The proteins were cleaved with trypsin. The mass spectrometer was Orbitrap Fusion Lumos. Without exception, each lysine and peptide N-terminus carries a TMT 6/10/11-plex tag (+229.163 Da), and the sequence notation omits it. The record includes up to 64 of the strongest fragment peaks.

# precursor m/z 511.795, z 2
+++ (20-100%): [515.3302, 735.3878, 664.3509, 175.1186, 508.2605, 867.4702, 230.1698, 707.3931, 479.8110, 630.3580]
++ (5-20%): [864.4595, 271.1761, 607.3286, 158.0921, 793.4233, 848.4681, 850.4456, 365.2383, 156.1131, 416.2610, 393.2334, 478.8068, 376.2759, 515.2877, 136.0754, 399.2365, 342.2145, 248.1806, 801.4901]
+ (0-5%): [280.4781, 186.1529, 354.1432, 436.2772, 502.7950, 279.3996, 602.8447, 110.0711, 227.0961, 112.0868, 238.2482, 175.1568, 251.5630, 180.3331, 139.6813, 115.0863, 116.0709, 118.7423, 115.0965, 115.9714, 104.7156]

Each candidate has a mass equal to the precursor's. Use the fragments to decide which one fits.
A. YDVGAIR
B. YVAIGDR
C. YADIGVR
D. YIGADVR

Selected: A, YDVGAIR.

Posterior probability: 0.99
Peak annotations:
y5 515.3302
b5 735.3878
b4 664.3509
y1 175.1186
b2 508.2605
tag ion 230.1698
a5 707.3931
y6 630.3580
y2-17 271.1761
b3 607.3286
y1-17 158.0921
b6 848.4681
a1 365.2383
y4 416.2610
b1 393.2334
immonium Y 136.0754
y4-17 399.2365
y3-17 342.2145
precursor-18^2 502.7950
immonium R-17 112.0868